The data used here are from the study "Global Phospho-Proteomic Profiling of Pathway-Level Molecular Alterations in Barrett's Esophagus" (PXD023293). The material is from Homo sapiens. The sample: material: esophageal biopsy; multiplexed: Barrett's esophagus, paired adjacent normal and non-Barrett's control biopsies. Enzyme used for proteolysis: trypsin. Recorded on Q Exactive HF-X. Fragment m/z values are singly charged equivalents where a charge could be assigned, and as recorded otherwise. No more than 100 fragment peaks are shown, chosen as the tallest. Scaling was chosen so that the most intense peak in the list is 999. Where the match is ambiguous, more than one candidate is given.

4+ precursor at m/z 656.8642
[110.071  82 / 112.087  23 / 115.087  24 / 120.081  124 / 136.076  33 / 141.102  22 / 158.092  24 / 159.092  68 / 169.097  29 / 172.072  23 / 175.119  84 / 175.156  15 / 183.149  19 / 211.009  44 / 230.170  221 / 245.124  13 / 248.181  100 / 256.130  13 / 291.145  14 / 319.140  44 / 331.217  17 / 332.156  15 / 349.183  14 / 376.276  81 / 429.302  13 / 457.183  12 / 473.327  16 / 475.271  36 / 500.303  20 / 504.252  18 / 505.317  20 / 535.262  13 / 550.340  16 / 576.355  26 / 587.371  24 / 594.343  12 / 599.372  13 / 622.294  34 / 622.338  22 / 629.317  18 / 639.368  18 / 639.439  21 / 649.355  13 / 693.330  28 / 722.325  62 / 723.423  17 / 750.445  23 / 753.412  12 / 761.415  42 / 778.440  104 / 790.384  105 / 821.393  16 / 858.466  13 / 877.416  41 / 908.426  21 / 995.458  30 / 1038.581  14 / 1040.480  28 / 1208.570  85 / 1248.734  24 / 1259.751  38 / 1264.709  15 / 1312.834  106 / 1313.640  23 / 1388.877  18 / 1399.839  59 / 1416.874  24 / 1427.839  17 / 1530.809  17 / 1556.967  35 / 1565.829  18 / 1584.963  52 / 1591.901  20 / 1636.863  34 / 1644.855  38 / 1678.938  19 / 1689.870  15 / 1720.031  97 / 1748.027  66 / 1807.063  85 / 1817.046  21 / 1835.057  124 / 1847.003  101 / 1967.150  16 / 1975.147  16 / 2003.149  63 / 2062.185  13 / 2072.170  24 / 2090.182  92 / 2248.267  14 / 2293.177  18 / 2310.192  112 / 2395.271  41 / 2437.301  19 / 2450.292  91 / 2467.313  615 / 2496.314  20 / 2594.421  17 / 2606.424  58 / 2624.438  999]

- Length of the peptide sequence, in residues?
  It contains 20 residues.

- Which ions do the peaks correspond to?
  2624.44,precursor
230.17,whole tag
120.08,immonium F
1835.06,b(13)
790.38,y(7)
778.44,b(5)
1847.00,y(15)
1720.03,a(12)
2090.18,b(16)
1208.57,y(11)
1807.06,a(13)
175.12,y(1)
159.09,immonium W
1748.03,b(12)
2003.15,b(15)
1399.84,b(9)-NH3
1584.96,b(11)
761.42,b(5)-NH3
877.42,y(8)
475.27,b(3)
1556.97,a(11)
1636.86,y(13)
622.29,y(5)
136.08,immonium Y
1040.48,y(9)
693.33,y(6)
158.09,y(1)-NH3
2072.17,b(16)-H2O
1416.87,b(9)
112.09,immonium R-NH3
750.45,a(5)
622.34,b(4)
639.44,internal-PIAK(tmt)
1817.05,b(13)-H2O
505.32,b(10)+++
1388.88,a(9)
1565.83,y(12)
331.22,b(1)
1975.15,a(15)
332.16,y(3)-NH3
349.18,y(3)
535.26,y(4)
256.13,internal-SPA
858.47,b(6)-NH3
2062.19,a(16)
245.12,y(2)-NH3
594.34,a(4)

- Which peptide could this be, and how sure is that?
  (tmt)-TSGFRPIAK(tmt)PAYSPASWSSR - 0.99

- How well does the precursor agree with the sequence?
  Calc. m/z 656.8642, error 0.0 ppm.

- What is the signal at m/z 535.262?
  m/z 535.262 is labelled y(4), which refers to the last 4 residues (WSSR), charge 1+.

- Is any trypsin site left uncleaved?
  It has none.